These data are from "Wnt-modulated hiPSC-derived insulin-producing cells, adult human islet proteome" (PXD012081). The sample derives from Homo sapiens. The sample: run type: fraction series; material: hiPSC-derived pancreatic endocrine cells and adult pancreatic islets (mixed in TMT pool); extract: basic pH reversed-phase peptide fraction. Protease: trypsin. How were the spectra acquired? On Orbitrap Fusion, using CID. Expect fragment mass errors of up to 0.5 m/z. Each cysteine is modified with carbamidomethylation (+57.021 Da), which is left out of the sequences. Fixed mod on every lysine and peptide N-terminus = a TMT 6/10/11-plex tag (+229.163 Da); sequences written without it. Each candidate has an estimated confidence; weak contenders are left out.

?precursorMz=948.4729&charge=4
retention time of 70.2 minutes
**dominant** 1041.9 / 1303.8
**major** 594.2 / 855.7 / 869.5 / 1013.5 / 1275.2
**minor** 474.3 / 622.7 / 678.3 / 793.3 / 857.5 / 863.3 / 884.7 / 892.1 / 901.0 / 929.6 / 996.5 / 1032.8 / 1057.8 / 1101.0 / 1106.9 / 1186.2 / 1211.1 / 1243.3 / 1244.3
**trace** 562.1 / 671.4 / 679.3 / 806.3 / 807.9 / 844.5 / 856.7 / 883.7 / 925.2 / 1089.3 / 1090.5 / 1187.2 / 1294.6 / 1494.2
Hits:
#1 GLP(+15.99)GTP(+15.99)GTDGP(+15.99)KGASGPAGPP(+15.99)GAQGPP(+15.99)GLQGM(+15.99)P(+15.99)GER (long shot, 25%)
#2 GLP(+15.99)GTP(+15.99)GTDGPKGASGP(+15.99)AGPP(+15.99)GAQGPP(+15.99)GLQGM(+15.99)P(+15.99)GER (long shot, 5%)
The peaks do not settle the modification site.
Precursor neutral mass: 3789.862 Da
Fragment matches, assuming the first: 1041.9 is b19++, 1013.5 is b18++, 855.7 is y25+++ or y17++, 594.2 is y11++, 1211.1 is b23++, 622.7 is y12++, 474.3 is y4, 901.0 is b15++, 793.3 is b12++, 678.3 is y6, 996.5 is y21++, 1243.3 is y12, 1244.3 is y12 M+1, 1090.5 is b20++, 806.3 is y7, 1294.6 is b25-NH3++ or b25-H2O++, 671.4 is b5, 679.3 is y6 M+1, 1089.3 is y10, 883.7 is y18++